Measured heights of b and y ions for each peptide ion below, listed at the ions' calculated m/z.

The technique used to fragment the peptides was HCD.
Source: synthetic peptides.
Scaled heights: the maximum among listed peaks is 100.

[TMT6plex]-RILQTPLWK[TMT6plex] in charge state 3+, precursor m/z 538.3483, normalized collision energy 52
> (193.639, 81.01) (b1++)
> (250.181, 13.00) (b2++)
> (306.723, 15.00) (b3++)
> (370.753, 25.00) (b4++)
> (376.276, 100.00) (y1)
> (386.271, 49.00) (b1)
> (421.276, 5.00) (b5++)
> (469.803, 3.00) (b6++)
> (499.355, 7.00) (b2)
> (562.355, 56.98) (y2)
> (612.439, 22.00) (b3)
> (675.439, 13.00) (y3)
> (740.498, 9.00) (b4)
> (772.492, 6.00) (y4)
> (841.546, 2.00) (b5)

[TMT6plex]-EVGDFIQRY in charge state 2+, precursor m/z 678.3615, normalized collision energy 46
> (182.081, 4.00) (y1)
> (338.182, 4.00) (y2)
> (359.213, 24.00) (b1)
> (458.281, 8.00) (b2)
> (466.241, 3.00) (y3)
> (515.303, 7.00) (b3)
> (579.325, 2.00) (y4)
> (630.330, 100.00) (b4)
> (726.393, 15.00) (y5)
> (777.398, 21.00) (b5)
> (890.482, 2.00) (b6)
> (898.442, 2.00) (y7)
> (997.510, 3.00) (y8)

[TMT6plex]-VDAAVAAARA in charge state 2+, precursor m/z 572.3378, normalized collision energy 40
> (246.156, 7.00) (y2)
> (317.193, 10.00) (y3)
> (329.239, 32.01) (b1)
> (388.230, 13.00) (y4)
> (444.266, 81.01) (b2)
> (459.267, 12.00) (y5)
> (515.303, 27.00) (b3)
> (527.814, 23.00) (b9++)
> (558.336, 23.00) (y6)
> (586.340, 100.00) (b4)
> (629.373, 39.99) (y7)
> (685.408, 85.99) (b5)
> (700.410, 91.02) (y8)
> (756.445, 66.02) (b6)
> (815.437, 46.00) (y9)
> (827.482, 37.01) (b7)
> (898.520, 12.00) (b8)

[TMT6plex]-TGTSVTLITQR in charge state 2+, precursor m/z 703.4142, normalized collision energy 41
> (175.119, 87.99) (y1)
> (303.178, 14.00) (y2)
> (331.218, 22.00) (b1)
> (388.239, 11.00) (b2)
> (404.225, 18.01) (y3)
> (489.287, 20.00) (b3)
> (517.309, 11.00) (y4)
> (576.319, 56.98) (b4)
> (630.393, 11.00) (y5)
> (675.387, 49.00) (b5)
> (731.441, 15.00) (y6)
> (776.435, 100.00) (b6)
> (830.509, 8.00) (y7)
> (889.519, 45.00) (b7)
> (917.541, 12.00) (y8)
> (1002.603, 10.00) (b8)
> (1018.589, 5.00) (y9)
> (1075.611, 23.00) (y10)
> (1103.651, 2.00) (b9)
> (1231.710, 11.00) (b10)

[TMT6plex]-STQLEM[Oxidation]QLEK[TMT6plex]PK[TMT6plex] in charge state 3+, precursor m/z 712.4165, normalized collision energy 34
> (317.202, 17.00) (b1)
> (376.276, 14.00) (y1)
> (415.797, 37.01) (y3++)
> (418.250, 9.00) (b2)
> (473.328, 100.00) (y2)
> (480.318, 13.00) (y4++)
> (536.860, 15.00) (y5++)
> (546.308, 23.00) (b3)
> (600.889, 10.00) (y6++)
> (659.393, 20.00) (b4)
> (674.407, 9.00) (y7++)
> (738.928, 4.00) (y8++)
> (788.435, 28.00) (b5)
> (830.586, 10.00) (y3)
> (831.960, 16.00) (b10++)
> (859.500, 2.00) (y10++)
> (910.024, 3.00) (y11++)
> (1063.529, 3.00) (b7)
> (1072.713, 6.00) (y5)
> (1305.656, 2.00) (b9)

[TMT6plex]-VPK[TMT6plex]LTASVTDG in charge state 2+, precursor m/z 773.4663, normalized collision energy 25
> (292.114, 4.00) (y3)
> (329.239, 54.98) (b1)
> (478.214, 1.00) (y5)
> (499.344, 8.00) (b5++)
> (534.863, 11.00) (b6++)
> (578.379, 18.99) (b7++)
> (609.351, 6.00) (y10++)
> (627.913, 47.00) (b8++)
> (678.437, 33.01) (b9++)
> (735.950, 100.00) (b10++)
> (783.549, 1.00) (b3)
> (896.633, 1.00) (b4)
> (1068.718, 2.00) (b6)
> (1217.694, 23.00) (y10)

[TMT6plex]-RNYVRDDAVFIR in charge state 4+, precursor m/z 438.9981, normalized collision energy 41
> (175.119, 100.00) (y1)
> (193.639, 7.45) (b1++)
> (250.661, 11.70) (b2++)
> (288.203, 26.59) (y2)
> (306.854, 8.51) (b5+++)
> (332.192, 11.70) (b3++)
> (345.196, 25.54) (b6+++)
> (381.727, 7.45) (b4++)
> (383.539, 75.54) (b7+++)
> (407.218, 12.77) (b8+++)
> (435.271, 62.74) (y3)
> (459.777, 5.32) (b5++)
> (517.291, 9.58) (b6++)
> (534.340, 15.95) (y4)
> (574.804, 46.80) (b7++)
> (605.377, 27.66) (y5)
> (610.323, 12.77) (b8++)
> (684.357, 4.25) (y11++)
> (835.431, 4.25) (y7)

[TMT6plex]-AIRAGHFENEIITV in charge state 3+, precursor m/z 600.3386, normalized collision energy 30
> (118.086, 4.00) (y1)
> (219.134, 32.01) (y2)
> (332.218, 1.00) (y3)
> (491.793, 1.00) (b7++)
> (556.314, 5.00) (b8++)
> (613.336, 5.00) (b9++)
> (677.857, 100.00) (b10++)
> (734.399, 89.99) (b11++)
> (790.941, 32.01) (b12++)
> (841.465, 2.00) (b13++)

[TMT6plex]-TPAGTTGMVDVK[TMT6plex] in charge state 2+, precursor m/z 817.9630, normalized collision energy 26
> (331.218, 100.00) (b1)
> (376.276, 26.00) (y1)
> (475.344, 85.99) (y2)
> (499.308, 8.00) (b3)
> (556.329, 4.00) (b4)
> (590.371, 17.00) (y3)
> (652.858, 50.98) (y11++)
> (657.377, 8.00) (b5)
> (689.440, 9.00) (y4)
> (758.425, 7.00) (b6)
> (815.446, 4.00) (b7)
> (820.480, 3.00) (y5)
> (877.501, 12.00) (y6)
> (946.487, 6.00) (b8)
> (978.549, 12.00) (y7)
> (1045.555, 9.00) (b9)
> (1079.597, 5.00) (y8)
> (1136.618, 12.00) (y9)
> (1160.582, 68.99) (b10)
> (1207.655, 4.00) (y10)
> (1259.650, 14.00) (b11)
> (1304.708, 93.02) (y11)

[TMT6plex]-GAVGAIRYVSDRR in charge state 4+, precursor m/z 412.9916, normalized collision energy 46
> (166.114, 30.00) (y2++)
> (175.119, 95.02) (y1)
> (223.627, 1.00) (y3++)
> (267.143, 2.00) (y4++)
> (316.677, 1.00) (y5++)
> (331.220, 12.00) (y2)
> (358.229, 100.00) (b2)
> (398.209, 4.00) (y6++)
> (427.774, 9.00) (b7++)
> (431.246, 1.00) (y11+++)
> (446.247, 2.00) (y3)
> (457.297, 18.99) (b3)
> (476.260, 3.00) (y7++)
> (509.306, 1.00) (b8++)
> (514.319, 37.99) (b4)
> (568.320, 2.00) (y9++)
> (585.356, 13.00) (b5)
> (596.831, 4.00) (y10++)
> (659.869, 2.00) (b11++)
> (698.440, 2.00) (b6)

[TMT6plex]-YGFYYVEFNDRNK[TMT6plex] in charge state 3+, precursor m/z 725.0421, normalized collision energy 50
> (323.714, 6.00) (y3++)
> (376.276, 35.01) (y1)
> (393.234, 37.99) (b1)
> (450.255, 68.02) (b2)
> (490.319, 20.00) (y2)
> (511.783, 2.00) (y6++)
> (597.323, 100.00) (b3)
> (646.420, 8.00) (y3)
> (760.387, 58.98) (b4)
> (923.450, 21.00) (b5)
> (1022.558, 7.00) (y6)
> (1151.601, 4.00) (y7)
> (1250.669, 2.00) (y8)